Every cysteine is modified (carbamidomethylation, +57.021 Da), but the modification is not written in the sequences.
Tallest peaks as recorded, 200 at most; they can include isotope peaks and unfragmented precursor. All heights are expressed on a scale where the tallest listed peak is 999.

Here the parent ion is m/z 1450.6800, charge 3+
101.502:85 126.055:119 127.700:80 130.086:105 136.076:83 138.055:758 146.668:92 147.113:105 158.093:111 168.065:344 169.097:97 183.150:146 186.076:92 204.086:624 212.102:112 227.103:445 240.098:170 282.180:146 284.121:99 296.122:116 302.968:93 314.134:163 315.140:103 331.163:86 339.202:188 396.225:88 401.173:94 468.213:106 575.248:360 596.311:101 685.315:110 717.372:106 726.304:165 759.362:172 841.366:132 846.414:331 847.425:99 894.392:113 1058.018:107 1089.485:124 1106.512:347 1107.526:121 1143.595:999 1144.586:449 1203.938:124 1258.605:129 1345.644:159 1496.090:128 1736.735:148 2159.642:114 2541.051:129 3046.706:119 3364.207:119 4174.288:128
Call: YSPESFNPALPAPIQQEYPSGPEIMEMSDPTVEEEQALK at M+1
Confidence in the match: possible
Competing matches: none
Annotation: y1-NH3 130.086; Y immonium 136.076; y1 147.113; int. PAL 282.180; int. GPE 284.121; int. SPE-H2O 296.122; int. SPE 314.134; int. PIQ 339.202; int. NPAL 396.225; int. PESFN 575.248; y6 717.372; int. PIQQEY 759.362; y7 846.414; y7 13C 847.425; b10-NH3 1089.485; b10 1106.512; y10 1143.595; y11 1258.605; y12 1345.644; y15 1736.735

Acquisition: Sample from Homo sapiens. The protease here was trypsin. Fragmentation mode: HCD.